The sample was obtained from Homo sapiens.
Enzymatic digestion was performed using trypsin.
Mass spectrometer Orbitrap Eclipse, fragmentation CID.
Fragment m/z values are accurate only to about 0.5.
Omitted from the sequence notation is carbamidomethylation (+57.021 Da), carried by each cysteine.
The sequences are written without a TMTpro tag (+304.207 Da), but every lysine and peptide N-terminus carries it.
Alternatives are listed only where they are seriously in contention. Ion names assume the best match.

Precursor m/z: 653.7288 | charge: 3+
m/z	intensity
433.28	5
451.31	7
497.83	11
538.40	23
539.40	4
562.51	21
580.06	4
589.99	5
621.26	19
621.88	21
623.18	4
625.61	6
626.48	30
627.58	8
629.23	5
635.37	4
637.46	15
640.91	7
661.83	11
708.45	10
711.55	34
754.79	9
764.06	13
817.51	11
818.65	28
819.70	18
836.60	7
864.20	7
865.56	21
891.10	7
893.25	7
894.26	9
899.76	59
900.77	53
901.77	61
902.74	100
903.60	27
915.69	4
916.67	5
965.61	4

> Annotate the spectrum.
451.31 [y1], 538.40 [y2], 637.46 [y3], 708.45 [y4], 836.60 [y5], 965.61 [y6], 764.06 [y8^2], 865.56 [b2], 497.83 [b3^2], 562.51 [b4^2], 626.48 [b5^2], 661.83 [b6^2], 711.55 [b7^2], 539.40 [y2 isotope]

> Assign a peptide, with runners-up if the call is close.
{"QKEEQAVSK": "99%"}

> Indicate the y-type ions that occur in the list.
y1, y2, y3, y4, y5, y6 and y8.

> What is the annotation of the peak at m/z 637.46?
That's y3 at m/z 637.46, in other words the last 3 residues (VSK), charge 1+.